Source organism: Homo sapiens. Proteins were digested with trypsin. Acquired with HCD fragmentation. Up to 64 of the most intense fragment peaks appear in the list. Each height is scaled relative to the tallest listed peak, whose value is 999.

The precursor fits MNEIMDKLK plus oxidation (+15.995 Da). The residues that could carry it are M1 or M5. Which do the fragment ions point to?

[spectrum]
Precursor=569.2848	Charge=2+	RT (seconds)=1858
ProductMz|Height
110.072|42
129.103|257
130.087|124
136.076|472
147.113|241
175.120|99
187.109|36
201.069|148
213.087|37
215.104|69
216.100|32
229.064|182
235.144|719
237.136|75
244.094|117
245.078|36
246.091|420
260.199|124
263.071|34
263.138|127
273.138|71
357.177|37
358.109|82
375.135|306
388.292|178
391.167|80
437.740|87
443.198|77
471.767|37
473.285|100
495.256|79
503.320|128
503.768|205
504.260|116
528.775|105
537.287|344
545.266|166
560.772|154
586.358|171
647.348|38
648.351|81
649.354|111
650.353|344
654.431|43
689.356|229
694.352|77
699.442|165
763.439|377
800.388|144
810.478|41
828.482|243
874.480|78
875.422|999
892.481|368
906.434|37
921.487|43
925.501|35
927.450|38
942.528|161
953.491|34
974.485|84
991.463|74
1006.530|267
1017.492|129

Result: site M5, MNEIM(ox)DKLK. A modification at M5 accounts for b2 at 246.091, y6 at 763.439 and y7 at 892.481, whereas one at M1 does not.

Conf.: firm, 99%
Peak annotations: 129.103 [y1-H2O], 130.087 [y1-NH3], 147.113 [y1], 229.064 [b2-NH3], 246.091 [b2], 260.199 [y2], 357.177 [int(NEI)], 358.109 [b3-NH3], 375.135 [b3], 388.292 [y3], 391.167 [int(M(ox)DK)], 437.740 [y7-H2O^2], 471.767 [y8-CH4SO^2], 495.256 [y8-NH3^2], 503.320 [y4], 503.768 [y8^2], 537.287 [precursor-CH4SO^2], 560.772 [precursor-NH3^2], 586.358 [y5-CH4SO], 650.353 [y5], 699.442 [y6-CH4SO], 763.439 [y6], 828.482 [y7-CH4SO], 874.480 [y7-H2O], 892.481 [y7], 942.528 [y8-CH4SO], 991.463 [b8], 1006.530 [y8]